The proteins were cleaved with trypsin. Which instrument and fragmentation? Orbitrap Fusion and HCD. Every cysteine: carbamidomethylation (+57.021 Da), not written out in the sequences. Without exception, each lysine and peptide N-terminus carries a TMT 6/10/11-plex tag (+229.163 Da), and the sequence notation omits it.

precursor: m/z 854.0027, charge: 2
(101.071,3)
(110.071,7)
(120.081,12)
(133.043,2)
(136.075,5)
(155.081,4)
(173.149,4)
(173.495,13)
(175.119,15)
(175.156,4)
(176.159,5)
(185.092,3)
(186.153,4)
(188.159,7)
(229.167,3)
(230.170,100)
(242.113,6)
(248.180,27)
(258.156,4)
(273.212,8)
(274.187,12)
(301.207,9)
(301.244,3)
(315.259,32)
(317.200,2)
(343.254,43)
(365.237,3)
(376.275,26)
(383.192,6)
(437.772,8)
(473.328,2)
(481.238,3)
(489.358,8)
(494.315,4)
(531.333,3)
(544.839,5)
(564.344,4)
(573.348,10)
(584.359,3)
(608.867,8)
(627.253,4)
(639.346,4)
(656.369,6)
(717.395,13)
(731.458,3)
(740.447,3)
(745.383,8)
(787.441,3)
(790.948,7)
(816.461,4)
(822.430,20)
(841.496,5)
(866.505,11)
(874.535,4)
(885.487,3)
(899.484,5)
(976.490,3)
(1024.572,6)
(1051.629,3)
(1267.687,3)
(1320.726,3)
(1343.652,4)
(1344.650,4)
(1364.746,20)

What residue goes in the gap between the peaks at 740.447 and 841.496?
Taking the difference yields 101.049, in agreement with threonine (T), residue mass 101.048.

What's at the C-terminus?
It is arginine (R).

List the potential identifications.
LPGSVGTPLPGVEVR (prob. 0.99)

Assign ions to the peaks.
y1 175.119 | tag ion 230.170 | internal PGS 242.113 | y2 274.187 | a1 315.259 | b1 343.254 | internal PGVE 383.192 | b4 584.359 | y6-NH3 639.346 | y6 656.369 | b6 740.447 | b7 841.496 | y8 866.505 | y10 1024.572 | b9 1051.629 | y13 1267.687 | y14 1364.746
Probable second peptide in the scan: TSLADVCFVEEQNNVYCER (3+), giving b3 531.333 | y4 627.253 | b5 717.395 | b6 816.461 | b7 976.490